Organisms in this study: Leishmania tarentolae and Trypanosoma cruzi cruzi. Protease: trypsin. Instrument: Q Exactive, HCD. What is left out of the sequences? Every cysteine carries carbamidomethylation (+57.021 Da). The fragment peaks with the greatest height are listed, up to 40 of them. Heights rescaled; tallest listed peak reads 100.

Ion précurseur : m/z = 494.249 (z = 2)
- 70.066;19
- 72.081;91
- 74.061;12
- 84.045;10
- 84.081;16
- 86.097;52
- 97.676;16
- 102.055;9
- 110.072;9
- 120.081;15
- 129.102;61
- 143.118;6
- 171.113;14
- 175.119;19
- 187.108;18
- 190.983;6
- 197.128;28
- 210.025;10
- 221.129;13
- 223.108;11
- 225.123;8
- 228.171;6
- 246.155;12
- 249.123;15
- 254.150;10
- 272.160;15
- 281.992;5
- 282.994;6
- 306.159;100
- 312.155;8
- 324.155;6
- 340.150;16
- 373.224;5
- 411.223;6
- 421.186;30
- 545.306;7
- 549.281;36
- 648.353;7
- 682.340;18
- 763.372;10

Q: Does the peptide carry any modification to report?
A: Yes, as follows: cyclisation to pyroglutamate on the N-terminus.

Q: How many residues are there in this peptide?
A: Number of residues: 8.

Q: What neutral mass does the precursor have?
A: Neutral mass: 986.483 Da; formula: (m/z − 1.00728) × 2.

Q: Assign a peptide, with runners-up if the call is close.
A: [Gln->pyro-Glu]-QIDVKDMR
ID confidence: confident
Runners-up: none found

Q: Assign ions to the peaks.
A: 72.08 (imm(V)), 84.05 (a1), 84.08 (imm(K-NH3)), 86.10 (imm(L/I)), 175.12 (y1), 197.13 (a2), 225.12 (b2), 228.17 (internal VK), 306.16 (y2), 312.16 (a3), 340.15 (b3), 421.19 (y3), 549.28 (y4), 648.35 (y5), 682.34 (b6), 763.37 (y6)

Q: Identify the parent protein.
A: Uncharacterized protein (LtaPh_2101100, A0A640KF63, Leishmania tarentolae), residues 70 to 77.

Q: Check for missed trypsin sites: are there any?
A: After K5; 1 in total.

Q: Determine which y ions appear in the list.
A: y1, y2, y3, y4, y5 and y6.

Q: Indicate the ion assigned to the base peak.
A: The peak at m/z 306.159 is the ion y2, which here means the last 2 residues (MR), charge 1+.